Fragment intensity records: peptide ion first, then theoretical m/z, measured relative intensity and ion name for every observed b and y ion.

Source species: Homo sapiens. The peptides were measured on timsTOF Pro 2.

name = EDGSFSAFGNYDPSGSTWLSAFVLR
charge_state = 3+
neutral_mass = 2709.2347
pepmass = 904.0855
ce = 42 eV
#M/Z | Int. | label
288.203 | 75 | y2
403.250 | 87 | y7++
605.377 | 25 | y5
692.409 | 41 | y6
694.268 | 34 | b7
805.493 | 36 | y7
1044.513 | 100 | y19++
1290.491 | 12 | b12

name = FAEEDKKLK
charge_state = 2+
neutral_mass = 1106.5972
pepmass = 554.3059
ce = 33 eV
#M/Z | Int. | label
260.197 | 58 | y2
348.155 | 39 | b3
388.292 | 100 | y3
516.387 | 53 | y4
592.225 | 85 | b5
631.414 | 78 | y5
720.320 | 55 | b6
760.456 | 33 | y6
889.499 | 42 | y7
960.536 | 61 | y8
961.499 | 32 | b8

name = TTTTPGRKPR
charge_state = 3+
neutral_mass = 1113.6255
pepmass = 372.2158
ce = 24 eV
#M/Z | Int. | label
272.172 | 51 | y2
307.198 | 50 | y5++
355.725 | 100 | y6++
400.267 | 37 | y3
406.248 | 39 | y7++
456.772 | 53 | y8++
507.296 | 15 | y9++
613.389 | 8 | y5
710.442 | 13 | y6

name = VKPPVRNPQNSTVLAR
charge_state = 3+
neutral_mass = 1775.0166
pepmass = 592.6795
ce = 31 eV
#M/Z | Int. | label
359.240 | 5 | y3
458.309 | 12 | y4
493.275 | 21 | y9++
559.356 | 14 | y5
609.341 | 12 | b11++
628.347 | 17 | y11++
646.388 | 42 | y6
677.881 | 12 | y12++
709.399 | 33 | b13++
726.408 | 51 | y13++
760.431 | 27 | y7
774.934 | 100 | y14++
888.490 | 13 | y8
985.543 | 21 | y9
1099.585 | 12 | y10

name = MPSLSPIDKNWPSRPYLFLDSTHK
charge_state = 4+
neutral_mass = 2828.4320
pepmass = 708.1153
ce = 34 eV
#M/Z | Int. | label
316.133 | 54 | b3
385.219 | 60 | y3
429.217 | 100 | b4
472.251 | 29 | y4
516.249 | 58 | b5
562.293 | 56 | y9++
587.278 | 11 | y5
613.301 | 20 | b6
635.318 | 36 | b11++
700.362 | 31 | y6
726.385 | 13 | b7
732.386 | 48 | y12++
780.912 | 65 | y13++
841.412 | 44 | b8
847.431 | 33 | y7
873.952 | 53 | y14++
930.973 | 50 | y15++
960.515 | 11 | y8
969.507 | 33 | b9
992.011 | 30 | b17++
995.021 | 24 | y16++
1052.534 | 20 | y17++
1065.546 | 24 | b18++
1083.550 | 10 | b10
1157.603 | 48 | y19++
1201.119 | 40 | y20++
1220.631 | 44 | y10
1301.177 | 26 | y22++

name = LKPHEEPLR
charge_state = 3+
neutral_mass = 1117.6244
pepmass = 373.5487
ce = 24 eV
#M/Z | Int. | label
288.203 | 31 | y2
303.174 | 44 | b5++
367.695 | 41 | b6++
385.256 | 36 | y3
416.222 | 100 | b7++
472.764 | 82 | b8++
514.298 | 12 | y4
734.383 | 46 | b6
944.520 | 26 | b8

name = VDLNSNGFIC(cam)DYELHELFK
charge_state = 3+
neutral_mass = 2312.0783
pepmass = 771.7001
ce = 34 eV
#M/Z | Int. | label
215.103 | 34 | b2
294.181 | 20 | y2
328.187 | 24 | b3
337.187 | 12 | y5++
393.729 | 20 | y6++
407.265 | 20 | y3
442.230 | 28 | b4
458.250 | 26 | y7++
529.262 | 16 | b5
536.308 | 44 | y4
539.782 | 22 | y8++
597.295 | 31 | y9++
643.305 | 45 | b6
673.367 | 63 | y5
677.311 | 44 | y10++
700.326 | 50 | b7
733.853 | 40 | y11++
786.451 | 28 | y6
807.387 | 26 | y12++
835.898 | 43 | y13++
847.394 | 21 | b8
889.396 | 11 | b15++
892.919 | 45 | y14++
915.493 | 50 | y7
936.435 | 100 | y15++
960.479 | 22 | b9
993.457 | 100 | y16++
1049.999 | 48 | y17++
1078.557 | 19 | y8
1083.994 | 10 | b18++
1107.512 | 59 | y18++
1120.509 | 6 | b10
1193.584 | 46 | y9
1235.536 | 10 | b11
1353.614 | 67 | y10
1466.698 | 23 | y11
1613.767 | 17 | y12
1670.788 | 5 | y13

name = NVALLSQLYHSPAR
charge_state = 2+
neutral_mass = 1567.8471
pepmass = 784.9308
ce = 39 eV
#M/Z | Int. | label
214.119 | 24 | b2
246.156 | 12 | y2
285.156 | 59 | b3
343.209 | 42 | y3
398.240 | 71 | b4
430.241 | 59 | y4
511.324 | 28 | b5
567.300 | 67 | y5
598.356 | 17 | b6
726.414 | 21 | b7
730.363 | 55 | y6
839.499 | 10 | b8
843.447 | 26 | y7
971.506 | 30 | y8
1002.562 | 5 | b9
1058.538 | 100 | y9
1139.621 | 23 | b10
1171.622 | 77 | y10
1226.653 | 8 | b11
1284.706 | 18 | y11
1355.743 | 18 | y12
1394.743 | 8 | b13

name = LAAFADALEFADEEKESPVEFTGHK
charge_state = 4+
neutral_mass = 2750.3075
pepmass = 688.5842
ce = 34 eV
#M/Z | Int. | label
256.166 | 12 | b3
284.172 | 33 | y2
341.193 | 92 | y3
403.234 | 31 | b4
409.214 | 35 | y7++
442.241 | 51 | y4
474.271 | 26 | b5
589.298 | 55 | b6
589.309 | 12 | y5
660.335 | 29 | b7
694.346 | 100 | y12++
718.352 | 14 | y6
773.419 | 55 | b8
816.381 | 30 | y14++
817.420 | 55 | y7
851.900 | 44 | y15++
902.462 | 27 | b9
914.473 | 26 | y8
925.434 | 16 | y16++
989.955 | 13 | y17++
1001.505 | 41 | y9
1046.497 | 55 | y18++
1082.010 | 49 | b20++
1082.016 | 13 | y19++
1130.548 | 40 | y10
1139.529 | 52 | y20++
1175.048 | 27 | y21++
1248.582 | 12 | y22++
1387.685 | 13 | y12

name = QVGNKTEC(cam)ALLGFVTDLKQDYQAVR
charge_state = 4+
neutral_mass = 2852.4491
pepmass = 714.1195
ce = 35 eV
#M/Z | Int. | label
345.224 | 44 | y3
376.190 | 61 | y6++
440.220 | 37 | y7++
473.283 | 36 | y4
494.729 | 23 | b9++
504.267 | 57 | y8++
527.294 | 21 | b5
551.271 | 21 | b10++
560.809 | 100 | y9++
618.323 | 65 | y10++
636.324 | 13 | b12++
636.346 | 43 | y5
668.846 | 20 | y11++
709.858 | 60 | b13++
718.381 | 38 | y12++
751.373 | 39 | y6
759.393 | 9 | b14++
820.426 | 57 | y14++
876.968 | 73 | y15++
879.432 | 44 | y7
933.510 | 27 | y16++
988.452 | 19 | b9
1007.527 | 36 | y8
1113.565 | 20 | y19++
1120.611 | 36 | y9
1235.638 | 43 | y10
1336.686 | 17 | y11
1340.176 | 17 | b24++
1435.754 | 22 | y12